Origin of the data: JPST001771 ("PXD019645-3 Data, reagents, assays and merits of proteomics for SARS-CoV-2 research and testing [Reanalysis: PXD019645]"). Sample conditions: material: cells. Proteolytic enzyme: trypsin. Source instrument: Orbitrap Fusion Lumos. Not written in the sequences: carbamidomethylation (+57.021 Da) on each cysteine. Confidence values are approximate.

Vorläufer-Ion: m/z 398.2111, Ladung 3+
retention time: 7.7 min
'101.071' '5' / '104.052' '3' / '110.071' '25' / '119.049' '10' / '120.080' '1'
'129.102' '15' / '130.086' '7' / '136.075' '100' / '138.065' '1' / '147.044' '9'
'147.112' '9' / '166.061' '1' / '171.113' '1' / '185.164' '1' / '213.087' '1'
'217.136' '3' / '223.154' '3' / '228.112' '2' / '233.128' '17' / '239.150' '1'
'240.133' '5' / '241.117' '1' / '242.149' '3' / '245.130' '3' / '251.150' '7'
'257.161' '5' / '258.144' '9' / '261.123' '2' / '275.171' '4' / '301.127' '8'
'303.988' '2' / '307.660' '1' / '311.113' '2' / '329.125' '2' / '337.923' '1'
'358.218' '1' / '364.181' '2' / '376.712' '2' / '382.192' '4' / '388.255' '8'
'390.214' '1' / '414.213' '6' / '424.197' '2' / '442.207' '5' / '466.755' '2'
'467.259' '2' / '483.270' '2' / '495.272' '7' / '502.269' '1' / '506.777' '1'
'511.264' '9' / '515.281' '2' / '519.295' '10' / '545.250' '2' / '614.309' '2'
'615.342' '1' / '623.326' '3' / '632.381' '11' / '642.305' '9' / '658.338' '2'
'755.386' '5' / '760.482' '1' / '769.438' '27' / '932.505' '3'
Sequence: YPYHLMLQK
ID confidence: very strong
Other contenders: nothing close
PTMs: none | Molecular formula: C57H85N13O13S | Precursor mass error: +0.4 ppm | Explained intensity: 83% | Bond coverage: 8 of 8 | Observed mass: 1191.611 Da | Order taken from the database: none
Peaks accounted for: imm(Q) at 101.07, imm(M) at 104.05, imm(H) at 110.07, y1-H2O at 129.10, y1-NH3 at 130.09, imm(Y) at 136.08, y1 at 147.11, internal-LM-CO at 217.14, internal-HL-CO at 223.15, a2 at 233.13, internal-LQ at 242.15, internal-LM at 245.13, internal-HL at 251.15, y2-H2O at 257.16, y2-NH3 at 258.14, b2 at 261.12, y2 at 275.17, internal-YH at 301.13, y6-NH3++ at 376.71, internal-HLM at 382.19, y3 at 388.26, internal-YHL at 414.21, y7++ at 466.76, y7++ isotope at 467.26, internal-HLML at 495.27, y4-NH3 at 502.27, internal-PYHL at 511.26, y8++ at 515.28, y4 at 519.30, internal-YHLM at 545.25, y5 at 632.38, internal-PYHLM at 642.31, internal-PYHLML at 755.39, y6 at 769.44, y7 at 932.51